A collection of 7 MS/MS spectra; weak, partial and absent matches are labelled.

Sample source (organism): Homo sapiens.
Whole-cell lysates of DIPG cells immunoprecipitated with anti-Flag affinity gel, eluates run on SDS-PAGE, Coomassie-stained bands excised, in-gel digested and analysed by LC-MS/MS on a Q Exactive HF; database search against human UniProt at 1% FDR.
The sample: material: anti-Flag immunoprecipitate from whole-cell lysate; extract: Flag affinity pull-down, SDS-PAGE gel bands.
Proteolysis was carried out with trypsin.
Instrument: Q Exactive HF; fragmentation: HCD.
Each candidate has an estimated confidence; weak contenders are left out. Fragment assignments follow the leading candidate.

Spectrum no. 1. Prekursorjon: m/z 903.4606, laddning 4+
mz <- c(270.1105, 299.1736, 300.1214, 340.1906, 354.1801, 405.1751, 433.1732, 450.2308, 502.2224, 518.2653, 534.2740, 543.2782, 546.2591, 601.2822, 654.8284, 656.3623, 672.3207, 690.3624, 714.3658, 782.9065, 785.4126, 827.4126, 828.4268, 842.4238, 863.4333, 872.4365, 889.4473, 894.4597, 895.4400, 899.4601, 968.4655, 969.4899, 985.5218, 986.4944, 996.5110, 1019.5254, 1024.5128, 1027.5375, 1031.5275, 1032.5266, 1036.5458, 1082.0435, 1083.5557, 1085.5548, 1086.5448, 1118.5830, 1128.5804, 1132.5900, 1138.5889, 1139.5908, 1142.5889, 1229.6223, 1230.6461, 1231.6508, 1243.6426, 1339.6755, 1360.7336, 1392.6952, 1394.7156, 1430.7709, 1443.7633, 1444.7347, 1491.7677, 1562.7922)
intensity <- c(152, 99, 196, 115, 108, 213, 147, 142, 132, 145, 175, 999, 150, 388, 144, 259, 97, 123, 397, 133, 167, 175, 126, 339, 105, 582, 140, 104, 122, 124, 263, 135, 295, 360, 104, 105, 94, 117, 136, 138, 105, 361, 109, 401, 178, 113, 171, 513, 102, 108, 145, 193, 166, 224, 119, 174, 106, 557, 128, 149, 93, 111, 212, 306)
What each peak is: none
Shortlist: no confident match

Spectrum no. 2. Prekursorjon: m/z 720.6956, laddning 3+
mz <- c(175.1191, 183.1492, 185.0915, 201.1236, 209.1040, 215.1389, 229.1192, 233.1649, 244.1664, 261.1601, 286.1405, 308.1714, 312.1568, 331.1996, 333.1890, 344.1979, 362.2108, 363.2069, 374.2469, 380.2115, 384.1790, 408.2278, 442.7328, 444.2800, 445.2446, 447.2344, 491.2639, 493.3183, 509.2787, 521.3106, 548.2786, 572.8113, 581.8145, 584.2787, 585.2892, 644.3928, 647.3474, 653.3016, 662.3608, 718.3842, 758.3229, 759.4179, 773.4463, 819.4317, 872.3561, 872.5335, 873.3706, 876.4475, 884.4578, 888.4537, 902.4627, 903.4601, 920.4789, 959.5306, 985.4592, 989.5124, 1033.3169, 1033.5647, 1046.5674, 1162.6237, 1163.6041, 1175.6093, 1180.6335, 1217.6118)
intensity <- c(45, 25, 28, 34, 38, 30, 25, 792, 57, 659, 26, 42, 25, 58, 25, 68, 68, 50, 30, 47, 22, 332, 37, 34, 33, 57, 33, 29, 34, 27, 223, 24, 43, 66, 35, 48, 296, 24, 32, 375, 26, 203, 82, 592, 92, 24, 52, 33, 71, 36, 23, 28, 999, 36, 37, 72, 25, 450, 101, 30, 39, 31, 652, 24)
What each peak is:
244.1664,y2 +PK
331.1996,y3 +S
444.2800,y4 +I
644.3928,y6 +SI
773.4463,y7 +E
959.5306,y9 +SV
1046.5674,y10 +S
1175.6093,y11 +E
209.1040,b2 +AH
308.1714,b3 +V
584.2787,b5 +FE
758.3229,b6 +C[Propionamide]
872.3561,b7 +N
985.4592,b8 +L
Shortlist:
#1 AHVFEC[Propionamide]NLESSVESIISPK 0.40

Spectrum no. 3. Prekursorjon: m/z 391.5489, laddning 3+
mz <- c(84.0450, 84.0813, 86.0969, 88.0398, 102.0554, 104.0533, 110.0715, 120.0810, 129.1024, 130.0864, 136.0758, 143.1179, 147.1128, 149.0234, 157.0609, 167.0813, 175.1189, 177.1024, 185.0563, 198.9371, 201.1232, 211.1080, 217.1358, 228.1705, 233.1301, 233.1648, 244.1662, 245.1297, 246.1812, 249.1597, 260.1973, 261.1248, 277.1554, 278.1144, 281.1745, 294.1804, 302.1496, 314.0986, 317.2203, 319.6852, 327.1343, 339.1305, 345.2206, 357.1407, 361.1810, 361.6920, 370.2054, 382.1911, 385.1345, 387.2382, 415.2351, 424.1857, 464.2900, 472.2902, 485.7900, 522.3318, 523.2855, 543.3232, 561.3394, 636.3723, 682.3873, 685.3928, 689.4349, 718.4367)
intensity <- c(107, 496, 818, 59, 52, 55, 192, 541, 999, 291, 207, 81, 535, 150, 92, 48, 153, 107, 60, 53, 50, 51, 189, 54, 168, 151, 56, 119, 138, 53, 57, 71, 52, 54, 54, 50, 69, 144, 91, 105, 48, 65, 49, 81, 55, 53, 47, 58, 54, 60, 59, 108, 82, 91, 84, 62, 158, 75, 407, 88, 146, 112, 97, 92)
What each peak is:
147.1128,y1 +K
260.1973,y2 +L
317.2203,y3 +G
464.2900,y4 +F
561.3394,y5 +P
281.1745,y5++
689.4349,y6 +K
345.2206,y6++
185.0563,b2 +SD[Dehydrated]
314.0986,b3 +E
385.1345,b4 +A
129.1024,y1-H2O
130.0864,y1-NH3
485.7900,y9-H2O++
157.0609,a2
357.1407,a4
302.1496,int. PFG
415.2351,int. PFGL
472.2902,int. VKPF
84.0450,immonium E-H2O
84.0813,immonium K-NH3
86.0969,immonium L/I
102.0554,immonium E
120.0810,immonium F
Shortlist:
#1 SD[Dehydrated]EAVKPFGLK 0.40
#2 SDE[Dehydrated]AVKPFGLK 0.30
#3 S[Dehydrated]DEAVKPFGLK 0.15
The site of the modification is ambiguous.

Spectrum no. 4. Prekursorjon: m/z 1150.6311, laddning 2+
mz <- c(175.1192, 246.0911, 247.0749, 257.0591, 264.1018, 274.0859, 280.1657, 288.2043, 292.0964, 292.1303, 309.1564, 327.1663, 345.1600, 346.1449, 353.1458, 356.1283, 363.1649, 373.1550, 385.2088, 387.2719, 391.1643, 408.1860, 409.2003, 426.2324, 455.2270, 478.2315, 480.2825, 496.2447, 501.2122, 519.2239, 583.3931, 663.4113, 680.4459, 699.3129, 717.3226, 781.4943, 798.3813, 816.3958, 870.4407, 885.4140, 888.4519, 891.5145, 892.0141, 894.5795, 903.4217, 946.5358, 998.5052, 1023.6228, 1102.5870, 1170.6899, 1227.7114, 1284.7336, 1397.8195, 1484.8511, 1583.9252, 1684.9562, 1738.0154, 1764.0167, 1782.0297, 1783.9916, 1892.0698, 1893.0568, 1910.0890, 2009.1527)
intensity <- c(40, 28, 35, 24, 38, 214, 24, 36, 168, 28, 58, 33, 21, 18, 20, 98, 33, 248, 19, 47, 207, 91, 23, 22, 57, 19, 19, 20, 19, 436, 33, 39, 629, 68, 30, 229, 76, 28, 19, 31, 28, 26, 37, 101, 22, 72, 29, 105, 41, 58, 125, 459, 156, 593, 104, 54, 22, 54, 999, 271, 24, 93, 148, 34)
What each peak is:
175.1192,y1 +R
288.2043,y2 +L
387.2719,y3 +V
583.3931,y5 +PV
680.4459,y6 +P
781.4943,y7 +T
894.5795,y8 +I
1023.6228,y9 +E
1170.6899,y10 +F
1227.7114,y11 +G
1284.7336,y12 +G
1397.8195,y13 +L
1484.8511,y14 +S
1583.9252,y15 +V
1684.9562,y16 +T
1782.0297,y17 +P
891.5145,y17++
1910.0890,y18 +Q
2009.1527,y19 +V
292.0964,b2 +[Carbamidomethyl]-M[Oxidation]S
391.1643,b3 +V
519.2239,b4 +Q
717.3226,b6 +PT
816.3958,b7 +V
903.4217,b8 +S
1764.0167,y17-H2O
1892.0698,y18-H2O
1893.0568,y18-NH3
946.5358,y18-H2O++
274.0859,b2-H2O
327.1663,b3-CH4SO
373.1550,b3-H2O
455.2270,b4-CH4SO
501.2122,b4-H2O
699.3129,b6-H2O
798.3813,b7-H2O
885.4140,b8-H2O
998.5052,b9-H2O
264.1018,a2
385.2088,int. PTVS
426.2324,int. VQPT
892.0141,y17++ isotope
Shortlist:
#1 [Carbamidomethyl]-M[Oxidation]SVQPTVSLGGFEITPPVVLR 0.70

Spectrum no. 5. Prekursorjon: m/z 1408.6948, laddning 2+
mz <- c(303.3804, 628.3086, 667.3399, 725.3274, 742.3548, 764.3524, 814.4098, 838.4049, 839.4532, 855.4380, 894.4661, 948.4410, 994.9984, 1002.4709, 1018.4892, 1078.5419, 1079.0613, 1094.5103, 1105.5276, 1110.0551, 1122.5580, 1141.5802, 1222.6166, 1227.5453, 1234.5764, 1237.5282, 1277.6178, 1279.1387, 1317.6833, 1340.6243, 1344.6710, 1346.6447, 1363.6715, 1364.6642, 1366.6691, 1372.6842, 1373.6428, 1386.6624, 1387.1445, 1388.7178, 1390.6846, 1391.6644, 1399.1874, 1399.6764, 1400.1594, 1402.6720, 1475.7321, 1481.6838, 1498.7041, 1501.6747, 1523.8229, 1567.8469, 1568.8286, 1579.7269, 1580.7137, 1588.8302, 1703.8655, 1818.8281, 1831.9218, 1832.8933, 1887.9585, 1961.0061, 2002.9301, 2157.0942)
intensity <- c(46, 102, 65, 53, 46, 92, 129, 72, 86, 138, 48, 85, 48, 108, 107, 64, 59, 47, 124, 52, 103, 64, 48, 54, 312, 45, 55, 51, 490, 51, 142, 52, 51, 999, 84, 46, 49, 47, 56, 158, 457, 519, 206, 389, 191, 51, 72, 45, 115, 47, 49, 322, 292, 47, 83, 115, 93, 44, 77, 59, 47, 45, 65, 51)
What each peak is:
1317.6833,y12
1388.7178,y13 +A
1475.7321,y14 +S
1588.8302,y15 +L
1703.8655,y16 +D
1831.9218,y17 +Q
1279.1387,y25++
1227.5453,b12
1340.6243,b13 +L
1498.7041,b15 +SA
1094.5103,b11-H2O
1481.6838,b15-NH3
838.4049,b17-NH3++
948.4410,b19-NH3++
1105.5276,b22-H2O++
1399.1874,precursor-H2O++
1399.6764,precursor-NH3++
Shortlist:
#1 EEGGEGTPVKQDLSAPPGYTLTENVAR selected as M+1 0.90

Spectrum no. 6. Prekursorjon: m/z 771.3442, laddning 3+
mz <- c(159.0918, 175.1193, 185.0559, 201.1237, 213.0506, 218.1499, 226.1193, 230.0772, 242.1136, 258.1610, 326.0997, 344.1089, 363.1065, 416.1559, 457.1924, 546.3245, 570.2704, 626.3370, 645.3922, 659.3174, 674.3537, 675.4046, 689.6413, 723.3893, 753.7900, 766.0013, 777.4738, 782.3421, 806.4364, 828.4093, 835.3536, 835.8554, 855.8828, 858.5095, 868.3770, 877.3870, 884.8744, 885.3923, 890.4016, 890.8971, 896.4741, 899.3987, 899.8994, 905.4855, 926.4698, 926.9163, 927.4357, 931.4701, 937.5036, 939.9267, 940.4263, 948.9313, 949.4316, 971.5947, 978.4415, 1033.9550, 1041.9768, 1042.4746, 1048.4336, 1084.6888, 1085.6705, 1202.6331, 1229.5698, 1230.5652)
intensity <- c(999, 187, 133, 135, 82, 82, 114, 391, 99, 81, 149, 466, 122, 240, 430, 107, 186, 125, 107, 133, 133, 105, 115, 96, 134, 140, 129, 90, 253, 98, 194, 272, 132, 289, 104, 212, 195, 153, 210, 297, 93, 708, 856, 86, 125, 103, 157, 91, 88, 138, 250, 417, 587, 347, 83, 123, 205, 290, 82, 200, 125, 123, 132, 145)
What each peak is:
218.1499,y2 +AK
675.4046,y7
806.4364,y8 +M
782.3421,y14++
855.8828,y15++ +F
899.3987,y16++ +S
948.9313,y17++ +V
1041.9768,y18++ +W
230.0772,b2 +DN
416.1559,b3 +W
201.1237,y2-NH3
890.4016,y16-H2O++
939.9267,y17-H2O++
940.4263,y17-NH3++
213.0506,b2-NH3
159.0918,immonium W
890.8971,y16-H2O++ isotope
899.8994,y16++ isotope
949.4316,y17++ isotope
1042.4746,y18++ isotope
Shortlist:
#1 DNWVSFMDTMLQMSILGSAK + a calcium ion in place of two protons (+37.947 Da) (site open) 0.40

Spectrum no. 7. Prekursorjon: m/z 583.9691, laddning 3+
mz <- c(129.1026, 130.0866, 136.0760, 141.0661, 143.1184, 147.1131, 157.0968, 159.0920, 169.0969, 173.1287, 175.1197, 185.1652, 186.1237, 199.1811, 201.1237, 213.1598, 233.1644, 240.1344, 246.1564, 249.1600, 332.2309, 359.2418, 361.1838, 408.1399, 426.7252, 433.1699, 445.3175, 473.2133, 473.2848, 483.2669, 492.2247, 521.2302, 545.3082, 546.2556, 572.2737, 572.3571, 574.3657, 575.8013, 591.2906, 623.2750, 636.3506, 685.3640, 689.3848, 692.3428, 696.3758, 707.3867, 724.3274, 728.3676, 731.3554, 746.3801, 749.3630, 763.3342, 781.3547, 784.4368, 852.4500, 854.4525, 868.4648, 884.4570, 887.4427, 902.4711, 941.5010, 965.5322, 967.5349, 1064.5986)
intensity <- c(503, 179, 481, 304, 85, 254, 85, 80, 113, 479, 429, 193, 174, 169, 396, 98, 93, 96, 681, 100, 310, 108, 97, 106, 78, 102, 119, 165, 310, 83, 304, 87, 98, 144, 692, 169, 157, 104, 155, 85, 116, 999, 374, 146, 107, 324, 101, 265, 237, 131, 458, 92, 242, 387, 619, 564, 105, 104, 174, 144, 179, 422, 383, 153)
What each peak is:
175.1197,y1 +R
246.1564,y2 +A
361.1838,y3 +D
492.2247,y4 +M
591.2906,y5 +V
692.3428,y6 +T
749.3630,y7 +G
746.3801,b7
902.4711,b9 +VG
731.3554,y7-H2O
887.4427,y9-H2O
636.3506,y13-H2O++
728.3676,b7-H2O
884.4570,b9-H2O
Shortlist:
#1 VPTM[Dioxidation]ALTVGVGTVMDAR 0.80